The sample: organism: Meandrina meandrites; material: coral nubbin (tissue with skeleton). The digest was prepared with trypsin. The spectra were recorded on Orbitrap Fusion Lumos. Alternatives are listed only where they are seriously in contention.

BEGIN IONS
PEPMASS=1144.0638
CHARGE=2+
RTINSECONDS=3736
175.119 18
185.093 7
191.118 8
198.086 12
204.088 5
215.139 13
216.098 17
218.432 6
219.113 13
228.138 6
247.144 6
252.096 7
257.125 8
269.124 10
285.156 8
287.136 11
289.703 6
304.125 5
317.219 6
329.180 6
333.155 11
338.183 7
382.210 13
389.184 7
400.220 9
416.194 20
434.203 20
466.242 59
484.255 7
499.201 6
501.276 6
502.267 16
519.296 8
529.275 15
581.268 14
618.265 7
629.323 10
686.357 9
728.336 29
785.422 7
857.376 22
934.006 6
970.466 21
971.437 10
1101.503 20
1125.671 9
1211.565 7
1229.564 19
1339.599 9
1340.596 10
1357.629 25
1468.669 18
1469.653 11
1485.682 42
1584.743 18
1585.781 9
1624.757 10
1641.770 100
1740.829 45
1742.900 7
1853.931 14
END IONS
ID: FANTLVGVQQEMLEFNQYR
Probability correct: 99%
Modified residues: none; Molecular formula: C102H155N27O31S; Calculated mass: 2286.1103 Da; Error: +1.2 ppm; Backbone bonds with an ion: 12 of 18; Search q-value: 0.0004; Neutral mass: 2286.113 Da; Residues the ladder does not order: F1-A2, E11-N16
Annotation: 175.119 y1, 338.183 y2, 466.242 y3, 1229.564 y9, 1357.629 y10, 1485.682 y11, 1584.743 y12, 1641.770 y13, 1740.829 y14, 1853.931 y15, 219.113 b2, 333.155 b3, 434.203 b4, 1211.565 y9-H2O, 1339.599 y10-H2O, 1340.596 y10-NH3, 1468.669 y11-NH3, 1624.757 y13-NH3, 416.194 b4-H2O, 529.275 b5-H2O, 629.323 b6-NH3, 686.357 b7-NH3, 785.422 b8-NH3, 191.118 a2, 198.086 int NT-H2O, 215.139 int TL, 216.098 int NT, 257.125 int QQ, 269.124 int ANT-H2O, 285.156 int GVQ, 287.136 int ANT, 329.180 int NTL, 400.220 int ANTL